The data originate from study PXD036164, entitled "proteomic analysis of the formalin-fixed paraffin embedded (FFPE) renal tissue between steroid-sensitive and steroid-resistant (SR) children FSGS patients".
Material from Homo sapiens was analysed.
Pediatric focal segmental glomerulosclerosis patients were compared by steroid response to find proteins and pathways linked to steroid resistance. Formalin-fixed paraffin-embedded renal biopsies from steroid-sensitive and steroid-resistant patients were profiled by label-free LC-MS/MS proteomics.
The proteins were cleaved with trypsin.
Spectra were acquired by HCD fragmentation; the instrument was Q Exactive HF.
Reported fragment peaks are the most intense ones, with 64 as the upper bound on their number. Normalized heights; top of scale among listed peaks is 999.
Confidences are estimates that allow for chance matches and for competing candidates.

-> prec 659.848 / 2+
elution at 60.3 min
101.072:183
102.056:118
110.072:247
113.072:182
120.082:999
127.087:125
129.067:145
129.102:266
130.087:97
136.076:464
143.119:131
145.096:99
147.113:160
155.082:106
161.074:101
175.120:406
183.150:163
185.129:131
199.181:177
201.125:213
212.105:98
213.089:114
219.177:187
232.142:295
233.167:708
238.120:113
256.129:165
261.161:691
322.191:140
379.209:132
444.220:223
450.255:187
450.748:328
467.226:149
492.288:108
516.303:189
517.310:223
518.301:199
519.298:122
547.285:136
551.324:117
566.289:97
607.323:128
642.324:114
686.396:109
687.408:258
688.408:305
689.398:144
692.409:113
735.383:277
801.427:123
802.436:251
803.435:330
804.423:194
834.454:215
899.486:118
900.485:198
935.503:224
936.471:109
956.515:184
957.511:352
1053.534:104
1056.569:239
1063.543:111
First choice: [+27.9949]-VQQTVQDLFGR
Probability correct: 90%
Competing matches: none
Mods: formylation on the N-terminus | Formula: C57H91N17O19 | Backbone bonds with an ion: 9 of 10 | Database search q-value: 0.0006 | Species: Homo sapiens
Fragment matches:
imm. Q	101.07
imm. F	120.08
y1+	175.12
y2+	232.14
b2-H2O+	238.12
b2+	256.13
y3+	379.21
b4-H2O+	467.23
y4+	492.29
b5-H2O+	566.29
y5+	607.32
y6+	735.38
y7+	834.45
y8+	935.50
y9+	1063.54